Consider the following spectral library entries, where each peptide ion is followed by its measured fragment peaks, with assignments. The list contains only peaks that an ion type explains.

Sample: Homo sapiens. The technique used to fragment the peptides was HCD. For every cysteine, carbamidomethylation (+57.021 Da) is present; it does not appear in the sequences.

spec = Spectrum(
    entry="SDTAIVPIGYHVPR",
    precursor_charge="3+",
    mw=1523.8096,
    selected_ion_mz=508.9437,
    peaks=[(145.0970, 0.072, "internal TA-28"), (173.0919, 0.095, "internal TA"), (175.0713, 0.106, "a2"), (175.1190, 0.077, "y1"), (183.1491, 0.189, "internal PI-28"), (185.1285, 0.110, "internal AI"), (197.1283, 0.086, "internal VP"), (203.0663, 0.211, "b2"), (211.1441, 0.068, "internal PI"), (268.1655, 0.105, "internal PIG"), (272.1714, 0.155, "y2"), (286.1026, 0.169, "b3-18"), (286.1754, 0.122, "internal TAI"), (304.1136, 0.108, "b3"), (357.1400, 0.128, "b4-18"), (364.6961, 0.080, "y6^2"), (371.2392, 0.089, "y3"), (421.2381, 0.072, "y7^2"), (469.7639, 1.000, "y8^2"), (519.2979, 0.282, "y9^2"), (667.3580, 0.066, "internal PIGYHV"), (671.3605, 0.068, "y5"), (728.3836, 0.511, "y6"), (841.4657, 0.164, "y7"), (938.5202, 0.803, "y8")]
)
Est. probability: 99%

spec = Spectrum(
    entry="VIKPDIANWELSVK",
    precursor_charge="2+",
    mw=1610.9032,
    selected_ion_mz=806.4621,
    peaks=[(129.1023, 1.000, "y1-18"), (130.0863, 0.025, "y1-17"), (147.1129, 0.069, "y1"), (159.0917, 0.025, "Imm-W"), (185.1649, 0.206, "a2"), (213.0870, 0.052, "internal PD"), (213.1598, 0.051, "b2"), (242.1863, 0.077, "internal IK"), (246.1811, 0.027, "y2"), (326.1712, 0.043, "internal PDI"), (333.2133, 0.061, "y3"), (397.2083, 0.030, "internal PDIA"), (446.2974, 0.053, "y4"), (501.2095, 0.025, "internal ANWE"), (511.2514, 0.037, "internal PDIAN"), (575.3403, 0.040, "y5"), (636.3371, 0.030, "y11^2"), (691.8732, 0.021, "y12-17^2"), (697.3308, 0.033, "internal PDIANW"), (700.3834, 0.091, "y12^2"), (761.4206, 0.041, "y6"), (875.4641, 0.052, "y7"), (946.4996, 0.078, "y8"), (1059.5845, 0.052, "y9"), (1174.6119, 0.041, "y10"), (1253.6537, 0.026, "y11-18"), (1271.6632, 0.339, "y11"), (1399.7596, 0.022, "y12")]
)
Est. probability: 99%

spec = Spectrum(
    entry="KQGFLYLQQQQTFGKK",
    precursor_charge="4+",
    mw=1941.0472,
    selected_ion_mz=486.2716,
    peaks=[(120.0813, 0.259, "Imm-F"), (129.1027, 0.285, "y1-18"), (130.0867, 0.087, "y1-17"), (136.0761, 1.000, "Imm-Y"), (147.1132, 0.142, "y1"), (186.1241, 0.120, "internal GK"), (242.1507, 0.106, "internal LQ"), (257.1241, 0.087, "internal QQ"), (332.2302, 0.121, "y3"), (333.1564, 0.126, "internal QGF"), (444.2248, 0.085, "b4-17"), (461.2518, 0.258, "b4"), (473.7614, 0.096, "y8-18^2"), (474.2544, 0.206, "y8-17^2"), (479.2999, 0.151, "y4"), (537.7897, 0.285, "y9-18^2"), (538.2851, 0.535, "y9-17^2"), (546.3427, 0.071, "a5"), (546.7947, 0.111, "y9^2"), (557.3094, 0.064, "b5-17"), (574.3368, 0.518, "b5"), (580.3478, 0.171, "y5"), (603.3378, 0.283, "y10^2"), (684.8704, 0.137, "y11^2"), (708.4015, 0.106, "y6"), (737.4002, 0.389, "b6"), (819.4373, 0.086, "y7-17"), (836.4676, 0.121, "y7"), (947.4991, 0.084, "y8-17"), (964.5204, 0.156, "y8")]
)
Est. probability: 99%